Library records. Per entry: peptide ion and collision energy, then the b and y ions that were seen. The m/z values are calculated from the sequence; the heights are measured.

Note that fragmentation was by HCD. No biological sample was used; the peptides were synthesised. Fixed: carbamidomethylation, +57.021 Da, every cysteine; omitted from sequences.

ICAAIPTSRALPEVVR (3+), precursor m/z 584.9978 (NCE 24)
- Peak: 175.12, Intensity: 0.56 "y1"
- Peak: 274.12, Intensity: 20.37 "b2"
- Peak: 300.18, Intensity: 0.76 "y5++"
- Peak: 345.16, Intensity: 5.62 "b3"
- Peak: 373.26, Intensity: 0.49 "y3"
- Peak: 416.20, Intensity: 8.04 "b4"
- Peak: 485.76, Intensity: 0.15 "b9++"
- Peak: 502.30, Intensity: 0.26 "y4"
- Peak: 513.81, Intensity: 0.15 "y9++"
- Peak: 521.28, Intensity: 1.37 "b10++"
- Peak: 529.28, Intensity: 3.18 "b5"
- Peak: 564.33, Intensity: 0.68 "y10++"
- Peak: 577.82, Intensity: 1.11 "b11++"
- Peak: 599.35, Intensity: 3.03 "y5"
- Peak: 612.86, Intensity: 37.74 "y11++"
- Peak: 669.40, Intensity: 11.07 "y12++"
- Peak: 704.92, Intensity: 26.10 "y13++"
- Peak: 712.44, Intensity: 0.12 "y6"
- Peak: 740.44, Intensity: 100.00 "y14++"
- Peak: 783.47, Intensity: 0.21 "y7"
- Peak: 820.45, Intensity: 23.07 "y15++"
- Peak: 1041.55, Intensity: 0.15 "b10"
- Peak: 1154.64, Intensity: 0.21 "b11"

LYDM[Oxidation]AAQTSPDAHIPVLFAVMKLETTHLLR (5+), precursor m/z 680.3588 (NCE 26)
- Peak: 175.12, Intensity: 9.67 "y1"
- Peak: 269.68, Intensity: 9.50 "y4++"
- Peak: 277.15, Intensity: 61.04 "b2"
- Peak: 288.20, Intensity: 5.82 "y2"
- Peak: 320.20, Intensity: 3.80 "y5++"
- Peak: 370.72, Intensity: 5.83 "y6++"
- Peak: 392.18, Intensity: 34.16 "b3"
- Peak: 401.29, Intensity: 9.89 "y3"
- Peak: 414.57, Intensity: 4.50 "y10+++"
- Peak: 447.60, Intensity: 8.14 "y11+++"
- Peak: 471.27, Intensity: 10.60 "y12+++"
- Peak: 491.79, Intensity: 7.89 "y8++"
- Peak: 520.30, Intensity: 23.72 "y13+++"
- Peak: 538.35, Intensity: 5.62 "y4"
- Peak: 539.22, Intensity: 22.39 "b4"
- Peak: 555.84, Intensity: 19.80 "y9++"
- Peak: 557.99, Intensity: 10.64 "y14+++"
- Peak: 610.25, Intensity: 29.08 "b5"
- Peak: 621.36, Intensity: 29.08 "y10++"
- Peak: 623.37, Intensity: 100.00 "y16+++"
- Peak: 639.39, Intensity: 2.70 "y5"
- Peak: 661.06, Intensity: 9.30 "y17+++"
- Peak: 670.89, Intensity: 27.83 "y11++"
- Peak: 706.41, Intensity: 41.55 "y12++"
- Peak: 706.75, Intensity: 8.88 "y18+++"
- Peak: 709.31, Intensity: 6.77 "b13++"
- Peak: 730.43, Intensity: 18.09 "y19+++"
- Peak: 740.44, Intensity: 7.60 "y6"
- Peak: 768.77, Intensity: 4.10 "y20+++"
- Peak: 779.94, Intensity: 32.08 "y13++"
- Peak: 801.12, Intensity: 98.68 "y21+++"
- Peak: 809.35, Intensity: 14.51 "b7"
- Peak: 830.13, Intensity: 41.19 "y22+++"
- Peak: 836.48, Intensity: 14.04 "y14++"
- Peak: 863.81, Intensity: 64.84 "y23+++"
- Peak: 869.48, Intensity: 12.93 "y7"
- Peak: 906.50, Intensity: 29.35 "y24+++"
- Peak: 920.45, Intensity: 11.54 "b17++"
- Peak: 920.46, Intensity: 11.54 "b25+++"
- Peak: 930.18, Intensity: 21.47 "y25+++"
- Peak: 934.54, Intensity: 57.62 "y16++"
- Peak: 953.86, Intensity: 24.89 "y26+++"
- Peak: 982.57, Intensity: 9.35 "y8"
- Peak: 991.09, Intensity: 4.68 "y17++"
- Peak: 997.43, Intensity: 5.67 "b9"

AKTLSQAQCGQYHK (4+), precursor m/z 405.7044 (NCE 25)
- Peak: 147.11, Intensity: 19.74 "y1"
- Peak: 200.14, Intensity: 16.25 "b2"
- Peak: 284.17, Intensity: 12.71 "y2"
- Peak: 301.19, Intensity: 18.18 "b3"
- Peak: 316.66, Intensity: 5.52 "y5++"
- Peak: 396.68, Intensity: 30.76 "y6++"
- Peak: 414.27, Intensity: 18.80 "b4"
- Peak: 447.24, Intensity: 17.71 "y3"
- Peak: 460.71, Intensity: 29.30 "y7++"
- Peak: 496.22, Intensity: 100.00 "y8++"
- Peak: 501.30, Intensity: 15.20 "b5"
- Peak: 516.92, Intensity: 10.22 "y13+++"
- Peak: 560.25, Intensity: 19.42 "y9++"
- Peak: 603.77, Intensity: 15.81 "y10++"
- Peak: 629.36, Intensity: 7.45 "b6"
- Peak: 632.32, Intensity: 27.25 "y5"
- Peak: 792.35, Intensity: 44.78 "y6"
- Peak: 920.40, Intensity: 5.42 "y7"

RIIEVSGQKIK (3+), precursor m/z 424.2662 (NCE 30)
- Peak: 147.11, Intensity: 9.43 "y1"
- Peak: 192.14, Intensity: 0.35 "b3++"
- Peak: 194.65, Intensity: 0.15 "y3++"
- Peak: 256.66, Intensity: 3.42 "b4++"
- Peak: 258.68, Intensity: 0.54 "y4++"
- Peak: 260.20, Intensity: 4.19 "y2"
- Peak: 270.19, Intensity: 12.45 "b2"
- Peak: 287.19, Intensity: 5.18 "y5++"
- Peak: 306.20, Intensity: 0.51 "b5++"
- Peak: 330.71, Intensity: 18.86 "y6++"
- Peak: 349.71, Intensity: 2.32 "b6++"
- Peak: 378.22, Intensity: 0.16 "b7++"
- Peak: 380.24, Intensity: 4.32 "y7++"
- Peak: 383.28, Intensity: 39.48 "b3"
- Peak: 388.29, Intensity: 7.04 "y3"
- Peak: 444.76, Intensity: 0.32 "y8++"
- Peak: 501.30, Intensity: 0.35 "y9++"
- Peak: 506.30, Intensity: 0.52 "b9++"
- Peak: 512.32, Intensity: 100.00 "b4"
- Peak: 516.35, Intensity: 3.56 "y4"
- Peak: 562.84, Intensity: 4.13 "b10++"
- Peak: 573.37, Intensity: 20.91 "y5"
- Peak: 611.39, Intensity: 18.85 "b5"
- Peak: 660.40, Intensity: 38.23 "y6"
- Peak: 698.42, Intensity: 2.09 "b6"
- Peak: 755.44, Intensity: 1.38 "b7"
- Peak: 759.47, Intensity: 4.65 "y7"
- Peak: 883.50, Intensity: 2.75 "b8"
- Peak: 888.51, Intensity: 0.94 "y8"
- Peak: 1011.59, Intensity: 0.55 "b9"

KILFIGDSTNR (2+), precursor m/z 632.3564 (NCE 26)
- Peak: 175.12, Intensity: 5.77 "y1"
- Peak: 242.19, Intensity: 14.39 "b2"
- Peak: 355.27, Intensity: 17.11 "b3"
- Peak: 477.24, Intensity: 22.78 "y4"
- Peak: 502.34, Intensity: 12.30 "b4"
- Peak: 511.77, Intensity: 2.23 "y9++"
- Peak: 592.27, Intensity: 2.79 "y5"
- Peak: 615.42, Intensity: 20.13 "b5"
- Peak: 649.29, Intensity: 62.45 "y6"
- Peak: 762.37, Intensity: 42.14 "y7"
- Peak: 787.47, Intensity: 8.44 "b7"
- Peak: 909.44, Intensity: 60.21 "y8"
- Peak: 1022.53, Intensity: 100.00 "y9"
- Peak: 1135.61, Intensity: 27.73 "y10"

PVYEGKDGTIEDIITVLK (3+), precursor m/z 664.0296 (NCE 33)
- Peak: 147.11, Intensity: 62.60 "y1"
- Peak: 197.13, Intensity: 100.00 "b2"
- Peak: 260.20, Intensity: 42.29 "y2"
- Peak: 359.27, Intensity: 17.08 "y3"
- Peak: 360.19, Intensity: 12.87 "b3"
- Peak: 460.31, Intensity: 43.80 "y4"
- Peak: 489.23, Intensity: 7.10 "b4"
- Peak: 573.40, Intensity: 23.01 "y5"
- Peak: 652.80, Intensity: 34.57 "b12++"
- Peak: 686.48, Intensity: 15.43 "y6"
- Peak: 709.35, Intensity: 17.52 "b13++"
- Peak: 722.92, Intensity: 4.10 "y13++"
- Peak: 751.43, Intensity: 45.29 "y14++"
- Peak: 801.51, Intensity: 25.90 "y7"
- Peak: 815.95, Intensity: 21.19 "y15++"
- Peak: 846.40, Intensity: 4.93 "b8"
- Peak: 897.48, Intensity: 60.06 "y16++"
- Peak: 930.55, Intensity: 52.10 "y8"
- Peak: 947.01, Intensity: 27.12 "y17++"
- Peak: 1043.63, Intensity: 17.93 "y9"
- Peak: 1201.70, Intensity: 17.98 "y11"
- Peak: 1304.60, Intensity: 4.39 "b12"
- Peak: 1316.73, Intensity: 18.35 "y12"

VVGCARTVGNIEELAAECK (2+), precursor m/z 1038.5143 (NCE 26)
- Peak: 307.14, Intensity: 100.00 "y2"
- Peak: 436.19, Intensity: 39.72 "y3"
- Peak: 507.22, Intensity: 83.69 "y4"
- Peak: 578.26, Intensity: 46.29 "y5"
- Peak: 643.33, Intensity: 10.55 "b6"
- Peak: 691.34, Intensity: 32.57 "y6"
- Peak: 693.35, Intensity: 37.06 "b13++"
- Peak: 749.89, Intensity: 12.49 "b14++"
- Peak: 785.41, Intensity: 29.05 "b15++"
- Peak: 820.39, Intensity: 36.45 "y7"
- Peak: 820.92, Intensity: 16.02 "b16++"
- Peak: 885.45, Intensity: 10.94 "b17++"
- Peak: 939.45, Intensity: 52.10 "y17++"
- Peak: 949.43, Intensity: 33.42 "y8"
- Peak: 988.98, Intensity: 17.90 "y18++"
- Peak: 1127.60, Intensity: 16.19 "b11"
- Peak: 1256.64, Intensity: 18.47 "b12"
- Peak: 1385.68, Intensity: 32.50 "b13"
- Peak: 1498.77, Intensity: 33.03 "b14"
- Peak: 1569.81, Intensity: 38.79 "b15"
- Peak: 1640.84, Intensity: 15.33 "b16"
- Peak: 1769.89, Intensity: 13.61 "b17"

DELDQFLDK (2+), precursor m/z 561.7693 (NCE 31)
- Peak: 147.11, Intensity: 12.82 "y1"
- Peak: 245.08, Intensity: 96.24 "b2"
- Peak: 262.14, Intensity: 30.27 "y2"
- Peak: 358.16, Intensity: 5.45 "b3"
- Peak: 375.22, Intensity: 20.24 "y3"
- Peak: 439.73, Intensity: 5.23 "y7++"
- Peak: 473.19, Intensity: 3.57 "b4"
- Peak: 522.29, Intensity: 24.41 "y4"
- Peak: 601.25, Intensity: 1.05 "b5"
- Peak: 650.35, Intensity: 25.76 "y5"
- Peak: 765.38, Intensity: 84.42 "y6"
- Peak: 878.46, Intensity: 100.00 "y7"
- Peak: 1007.50, Intensity: 0.76 "y8"

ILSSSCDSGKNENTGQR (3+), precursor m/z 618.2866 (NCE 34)
- Peak: 175.12, Intensity: 5.11 "y1"
- Peak: 227.18, Intensity: 17.49 "b2"
- Peak: 303.18, Intensity: 1.57 "y2"
- Peak: 314.21, Intensity: 2.11 "b3"
- Peak: 360.20, Intensity: 4.57 "y3"
- Peak: 461.25, Intensity: 3.95 "y4"
- Peak: 545.77, Intensity: 7.12 "y10++"
- Peak: 575.29, Intensity: 7.43 "y5"
- Peak: 603.28, Intensity: 6.68 "y11++"
- Peak: 683.29, Intensity: 9.99 "y12++"
- Peak: 704.33, Intensity: 6.59 "y6"
- Peak: 726.81, Intensity: 17.40 "y13++"
- Peak: 770.33, Intensity: 17.72 "y14++"
- Peak: 813.84, Intensity: 100.00 "y15++"
- Peak: 818.38, Intensity: 15.67 "y7"
- Peak: 870.38, Intensity: 20.74 "y16++"
- Peak: 907.38, Intensity: 1.34 "b9"
- Peak: 946.47, Intensity: 3.74 "y8"
- Peak: 1003.49, Intensity: 6.96 "y9"
- Peak: 1090.52, Intensity: 8.55 "y10"
- Peak: 1205.55, Intensity: 5.65 "y11"
- Peak: 1365.58, Intensity: 1.78 "y12"